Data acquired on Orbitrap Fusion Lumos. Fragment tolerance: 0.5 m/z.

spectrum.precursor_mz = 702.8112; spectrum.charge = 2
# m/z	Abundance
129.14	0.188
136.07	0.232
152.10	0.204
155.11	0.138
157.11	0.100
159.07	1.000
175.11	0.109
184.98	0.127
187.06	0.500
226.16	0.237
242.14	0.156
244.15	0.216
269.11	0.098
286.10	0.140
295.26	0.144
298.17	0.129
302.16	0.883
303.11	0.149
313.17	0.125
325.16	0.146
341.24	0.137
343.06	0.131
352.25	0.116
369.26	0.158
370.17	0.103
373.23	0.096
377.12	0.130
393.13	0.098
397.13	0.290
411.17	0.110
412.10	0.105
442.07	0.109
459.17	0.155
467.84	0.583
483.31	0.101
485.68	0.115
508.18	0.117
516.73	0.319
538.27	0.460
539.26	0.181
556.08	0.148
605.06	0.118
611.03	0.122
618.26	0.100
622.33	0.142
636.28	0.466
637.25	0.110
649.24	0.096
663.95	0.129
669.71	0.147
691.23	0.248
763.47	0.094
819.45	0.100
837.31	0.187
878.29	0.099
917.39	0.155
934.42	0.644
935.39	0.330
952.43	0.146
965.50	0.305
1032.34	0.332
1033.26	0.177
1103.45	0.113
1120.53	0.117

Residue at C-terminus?
Lysine, symbol K.

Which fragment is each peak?
129.14 y1-H2O+ | 159.07 a2+ | 187.06 b2+ | 226.16 y2-H2O+ | 244.15 y2+ | 302.16 b3+ | 313.17 y3-H3PO4+ | 373.23 b4+ | 393.13 y3-H2O+ | 411.17 y3+ | 467.84 y9-H3PO4++ | 516.73 y9++ | 538.27 y5-H3PO4+ | 539.26 y4+ | 618.26 y5-H2O+ | 636.28 y5+ | 637.25 y5+ isotope | 878.29 y7+ | 917.39 y8-H2O+ | 934.42 y9-H3PO4+ | 935.39 y8+ | 1032.34 y9+ | 1033.26 y9+ isotope | 1103.45 y10+ | 1120.53 y11-H3PO4+

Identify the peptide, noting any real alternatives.
SVDAPGNQPQS[Phospho]PK
Certainty: very strong, 99%

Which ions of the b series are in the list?
b2, b3 and b4.